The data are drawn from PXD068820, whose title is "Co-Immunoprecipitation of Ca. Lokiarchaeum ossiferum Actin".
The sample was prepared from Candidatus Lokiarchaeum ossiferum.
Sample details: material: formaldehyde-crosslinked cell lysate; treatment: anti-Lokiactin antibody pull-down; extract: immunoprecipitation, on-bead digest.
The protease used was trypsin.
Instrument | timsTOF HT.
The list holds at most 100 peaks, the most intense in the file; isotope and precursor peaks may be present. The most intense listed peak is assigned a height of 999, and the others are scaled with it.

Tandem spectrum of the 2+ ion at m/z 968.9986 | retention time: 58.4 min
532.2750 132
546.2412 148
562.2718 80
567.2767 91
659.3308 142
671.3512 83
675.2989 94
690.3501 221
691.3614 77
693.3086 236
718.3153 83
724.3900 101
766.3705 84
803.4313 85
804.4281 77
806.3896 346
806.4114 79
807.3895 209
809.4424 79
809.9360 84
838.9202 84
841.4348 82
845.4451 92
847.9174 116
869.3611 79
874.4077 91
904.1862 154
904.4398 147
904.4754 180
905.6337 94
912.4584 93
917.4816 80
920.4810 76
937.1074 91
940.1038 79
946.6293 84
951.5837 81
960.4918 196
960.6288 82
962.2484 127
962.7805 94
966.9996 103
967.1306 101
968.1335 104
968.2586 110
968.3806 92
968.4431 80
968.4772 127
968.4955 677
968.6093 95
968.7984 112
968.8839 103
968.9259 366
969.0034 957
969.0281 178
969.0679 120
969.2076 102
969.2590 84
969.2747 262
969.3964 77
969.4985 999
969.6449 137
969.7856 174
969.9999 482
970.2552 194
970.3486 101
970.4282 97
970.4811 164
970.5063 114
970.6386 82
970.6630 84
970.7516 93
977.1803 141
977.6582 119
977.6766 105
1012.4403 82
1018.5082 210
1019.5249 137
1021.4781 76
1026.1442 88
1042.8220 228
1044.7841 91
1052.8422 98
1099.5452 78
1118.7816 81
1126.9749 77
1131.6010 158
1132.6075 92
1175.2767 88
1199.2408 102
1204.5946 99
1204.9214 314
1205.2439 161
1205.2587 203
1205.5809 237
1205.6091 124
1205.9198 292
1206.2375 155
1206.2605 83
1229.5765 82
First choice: IFTDSEILNTIGTEVER
Confidence: high, 99%
Mods: none
Elemental formula: C84H137N21O31
Precursor error: +1.9 ppm
Explained intensity: 22%
Protein match: DDH domain-containing protein (NEF87_000049, A0ABY6HJR6)
Residues: 409-425
Protein's organism: Candidatus Lokiarchaeum
Measured neutral mass: 1935.983 Da
Stretches of unproven order: T3-E6, G12-T13, E14-R17
Peaks accounted for:
532.2750	y4
675.2989	b6-H2O
690.3501	y6
693.3086	b6
803.4313	y7
804.4281	y7 isotope
806.3896	b7
807.3895	b7 isotope
838.9202	y15++
904.4754	y8
912.4584	y16++
960.4918	prec-NH3++
969.0034	prec++
1018.5082	y9
1131.6010	y10
1132.6075	y10 isotope